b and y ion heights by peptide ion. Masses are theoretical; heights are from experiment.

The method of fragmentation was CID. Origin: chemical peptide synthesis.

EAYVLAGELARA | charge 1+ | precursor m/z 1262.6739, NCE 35
364.15=0.010 b3
430.28=0.090 y4
463.22=0.020 b4
559.32=0.020 y5
576.30=0.040 b5
616.34=0.050 y6
647.34=0.050 b6
687.38=0.050 y7
704.36=0.030 b7
800.46=0.030 y8
833.40=0.100 b8
899.53=0.050 y9
946.49=0.070 b9
1017.53=0.050 b10
1062.59=1.000 y10
1173.63=0.480 b11

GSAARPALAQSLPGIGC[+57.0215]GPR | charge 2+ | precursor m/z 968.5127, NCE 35
329.19=0.068 y3
443.24=0.182 b5
546.25=0.068 y5
611.33=0.091 b7
639.35=0.045 b14^2
659.33=0.045 y6
663.35=0.045 y13^2
698.87=0.023 y14^2
716.35=0.045 y7
724.41=0.045 b8
747.40=0.091 y15^2
795.45=0.091 b9
804.42=0.091 b17^2
813.40=0.500 y8
825.45=0.091 y16^2
832.93=0.045 b18^2
860.97=0.045 y17^2
881.46=0.045 b19^2
896.49=0.045 y18^2
923.51=0.409 b10
926.49=0.205 y9
940.00=1.000 y19^2
1010.54=0.091 b11
1013.52=0.159 y10
1123.62=0.432 b12
1141.58=0.205 y11
1212.62=0.295 y12
1277.70=0.045 b14
1325.70=0.114 y13
1390.78=0.136 b15
1396.74=0.045 y14
1447.80=0.068 b16
1493.79=0.773 y15
1607.83=0.023 b17
1664.85=0.045 b18
1761.91=0.045 b19

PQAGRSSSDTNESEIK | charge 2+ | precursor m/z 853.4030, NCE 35
260.20=0.090 y2
297.16=0.020 b3
386.19=0.020 b8^2
389.24=0.010 y3
443.70=0.040 b9^2
468.22=0.020 y8^2
476.27=0.230 y4
510.28=0.100 b5
511.74=0.010 y9^2
551.25=0.060 b11^2
597.31=0.020 b6
605.31=0.050 y5
615.77=0.260 b12^2
659.29=0.090 b13^2
684.34=0.080 b7
705.33=0.080 y13^2
719.36=0.050 y6
723.81=0.770 b14^2
740.85=0.130 y14^2
771.37=0.210 b8
780.35=0.290 b15^2
804.88=0.140 y15^2
820.40=0.790 y7
886.40=1.000 b9
935.43=0.060 y8
987.45=0.120 b10
1022.46=0.040 y9
1101.49=0.150 b11
1109.50=0.060 y10
1196.53=0.090 y11
1230.53=0.660 b12
1317.57=0.050 b13
1409.65=0.020 y13
1446.61=0.580 b14
1480.69=0.060 y14
1559.69=0.160 b15

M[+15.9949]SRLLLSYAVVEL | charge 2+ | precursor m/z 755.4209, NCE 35
261.14=0.040 y2
360.21=0.100 y3
459.28=0.040 y4
490.77=0.020 b8^2
526.28=0.250 b9^2
530.32=0.030 y5
575.82=0.760 b10^2
617.34=0.060 b5
625.35=0.790 b11^2
638.39=0.210 y11^2
689.87=1.000 b12^2
693.38=0.050 y6
730.43=0.160 b6
780.41=0.060 y7
817.46=0.070 b7
893.50=0.020 y8
980.52=0.110 b8
1051.56=0.170 b9
1150.63=0.410 b10
1249.70=0.360 b11

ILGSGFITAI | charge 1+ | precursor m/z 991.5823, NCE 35
371.23=0.024 b4
417.27=0.094 y4
428.25=0.012 b5
564.34=0.047 y5
575.32=0.365 b6
621.36=0.024 y6
688.40=0.553 b7
708.39=0.071 y7
765.41=0.388 y8
789.45=0.259 b8
860.49=1.000 b9
878.50=0.082 y9

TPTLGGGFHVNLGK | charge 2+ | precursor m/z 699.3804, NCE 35
199.11=0.020 b2
204.13=0.030 y2
300.16=0.040 b3
317.22=0.080 y3
413.24=0.090 b4
431.26=0.200 y4
434.72=0.020 b9^2
464.75=0.020 y9^2
470.26=0.050 b5
484.25=0.020 b10^2
493.26=0.140 y10^2
527.28=0.020 b6
530.33=0.140 y5
541.27=0.060 b11^2
549.81=0.090 y11^2
584.30=0.030 b7
597.82=0.050 b12^2
600.33=0.580 y12^2
626.33=0.050 b13^2
648.86=0.350 y13^2
667.39=0.190 y6
731.37=0.030 b8
814.46=0.070 y7
868.43=0.100 b9
871.48=0.130 y8
928.50=0.300 y9
967.50=0.250 b10
985.52=1.000 y10
1081.54=0.100 b11
1098.61=0.210 y11
1194.63=0.170 b12
1199.65=0.120 y12
1251.65=0.040 b13

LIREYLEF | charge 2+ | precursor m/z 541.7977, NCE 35
166.09=0.260 y1
227.18=0.040 b2
295.13=0.120 y2
338.19=0.010 b5^2
383.28=0.100 b3
394.74=0.060 b6^2
408.21=0.090 y3
428.71=0.050 y6^2
459.26=0.790 b7^2
485.26=0.060 y7^2
512.32=0.060 b4
675.38=0.090 b5
700.32=0.030 y5
788.47=0.480 b6
856.42=0.090 y6
917.51=1.000 b7

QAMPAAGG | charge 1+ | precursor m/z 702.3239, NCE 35
275.14=0.010 y4
331.14=0.030 b3
372.19=1.000 y5
499.23=0.060 b5
503.23=0.210 y6
570.27=0.480 b6
627.29=0.120 b7

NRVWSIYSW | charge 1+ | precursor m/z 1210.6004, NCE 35
370.22=0.090 b3
455.19=0.060 y3
556.30=0.120 b4
568.28=0.020 y4
643.33=0.120 b5
655.31=0.020 y5
756.42=0.240 b6
841.39=0.090 y6
919.48=0.480 b7
940.46=0.040 y7
1006.51=1.000 b8
1096.56=0.130 y8